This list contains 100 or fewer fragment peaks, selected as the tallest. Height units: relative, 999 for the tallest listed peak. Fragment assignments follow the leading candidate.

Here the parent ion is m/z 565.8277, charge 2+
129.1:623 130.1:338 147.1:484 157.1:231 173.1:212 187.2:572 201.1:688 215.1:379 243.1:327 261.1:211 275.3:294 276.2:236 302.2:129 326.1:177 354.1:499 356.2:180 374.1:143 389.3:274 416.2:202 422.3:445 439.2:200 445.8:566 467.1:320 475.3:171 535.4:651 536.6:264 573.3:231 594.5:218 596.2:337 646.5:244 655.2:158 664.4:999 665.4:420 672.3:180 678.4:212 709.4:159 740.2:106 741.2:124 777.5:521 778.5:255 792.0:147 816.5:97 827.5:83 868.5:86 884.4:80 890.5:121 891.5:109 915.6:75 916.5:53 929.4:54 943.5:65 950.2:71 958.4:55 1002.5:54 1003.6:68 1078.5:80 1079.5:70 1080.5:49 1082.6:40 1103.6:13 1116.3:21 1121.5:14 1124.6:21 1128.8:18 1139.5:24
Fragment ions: 664.4: y5, 535.4: y4, 129.1: y1-18, 445.8: y7^2+, 777.5: y6, 354.1: b3, 147.1: y1, 422.3: y3, 665.4: y5 iso1, 596.2: b5, 467.1: b4, 275.3: y2, 389.3: y6^2+, 536.6: y4 iso1, 778.5: y6 iso1, 646.5: y5-18, 439.2: a4, 326.1: a3, 709.4: b6, 890.5: y7, 1002.5: y8-17
Candidate: [Gln->pyro-Glu]-QELLELFKK (confidence 99%)
Modified residues: cyclisation to pyroglutamate on the N-terminus
Monoisotopic mass: 1129.6383 Da
Mass error: +2.2 ppm
Share of listed intensity explained: 54%
Cleavages seen: 7 of 8
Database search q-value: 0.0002
Precursor neutral mass: 1129.641 Da

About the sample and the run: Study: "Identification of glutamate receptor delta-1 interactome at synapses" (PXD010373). Derived from Mus musculus. The study maps proteins that bind the glutamate receptor delta-1 (GluD1) at developing synapses, to explain how it organises inhibitory synapses. GluD1 was immunoprecipitated from synaptic membrane fractions of postnatal day 15 mouse brains in three independent replicates, each compared with a control pull-down using total rabbit IgG. Experimental condition: strain: Swiss; material: brain synaptic membrane fraction; time: postnatal day 15; extract: immunoprecipitation, on-bead tryptic digest. Cleavage enzyme: trypsin. Spectra were acquired by HCD fragmentation; the instrument was Orbitrap Fusion Lumos. Fragment tolerance: 0.5 m/z.